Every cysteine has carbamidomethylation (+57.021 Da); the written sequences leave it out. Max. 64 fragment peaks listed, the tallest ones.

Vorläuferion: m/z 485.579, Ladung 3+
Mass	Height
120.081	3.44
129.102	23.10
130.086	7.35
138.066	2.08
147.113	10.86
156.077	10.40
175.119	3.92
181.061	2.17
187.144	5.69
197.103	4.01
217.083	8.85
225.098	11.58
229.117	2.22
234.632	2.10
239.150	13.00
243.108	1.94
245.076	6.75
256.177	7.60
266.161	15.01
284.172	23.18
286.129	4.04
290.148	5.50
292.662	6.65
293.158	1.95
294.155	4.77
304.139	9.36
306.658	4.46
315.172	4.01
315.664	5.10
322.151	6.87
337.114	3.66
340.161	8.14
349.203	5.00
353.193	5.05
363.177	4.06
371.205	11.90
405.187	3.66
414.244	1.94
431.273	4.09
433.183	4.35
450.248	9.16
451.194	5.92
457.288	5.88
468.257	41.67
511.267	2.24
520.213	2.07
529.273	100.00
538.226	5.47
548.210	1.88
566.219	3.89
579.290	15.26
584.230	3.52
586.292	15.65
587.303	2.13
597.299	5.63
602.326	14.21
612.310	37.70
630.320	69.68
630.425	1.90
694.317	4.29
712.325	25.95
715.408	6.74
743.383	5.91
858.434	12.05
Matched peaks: 147.113: y_1 +K; 284.172: y_2 +H; 371.205: y_3 +S; 468.257: y_4 +P; 234.632: y_4(2+); 597.299: y_5 +E; 712.325: y_6 +D; 256.177: b_2 +VR; 414.244: b_4 +GT; 529.273: b_5 +D; 630.320: b_6 +T; 315.664: b_6(2+); 858.434: b_8 +ID; 129.102: y_1-H2O; 130.086: y_1-NH3; 266.161: y_2-H2O; 353.193: y_3-H2O; 450.248: y_4-H2O; 579.290: y_5-H2O; 290.148: y_5-H2O(2+); 694.317: y_6-H2O; 239.150: b_2-NH3; 120.081: b_2-NH3(2+); 511.267: b_5-H2O; 612.310: b_6-H2O; 306.658: b_6-H2O(2+); 602.326: a_6; 197.103: int. SH-CO; 217.083: int. TD; 225.098: int. SH; 229.117: int. ID; 245.076: int. DE; 304.139: int. PSH-H2O; 322.151: int. PSH; 451.194: int. EPSH
Best hit: VRGTDTIDEPSHK
Posterior probability: 0.99
Alternatives: nothing close
Modifications: none | Chemical formula: C60H99N19O23 | Calculated monoisotopic mass: 1453.7161 Da | Bonds covered: 10 of 12 | Neutral mass: 1453.715 Da | Residues whose order the peaks leave open: V1-R2, G3-T4

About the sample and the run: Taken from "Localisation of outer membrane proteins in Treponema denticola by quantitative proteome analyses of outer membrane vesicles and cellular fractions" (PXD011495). Species sampled: Treponema denticola ATCC 35405. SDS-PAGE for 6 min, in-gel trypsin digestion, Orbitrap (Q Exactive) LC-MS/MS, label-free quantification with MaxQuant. Conditions of this sample: strain: ATCC 35405. Protease for the digest: trypsin. Precursors were fragmented using HCD; instrument: Q Exactive.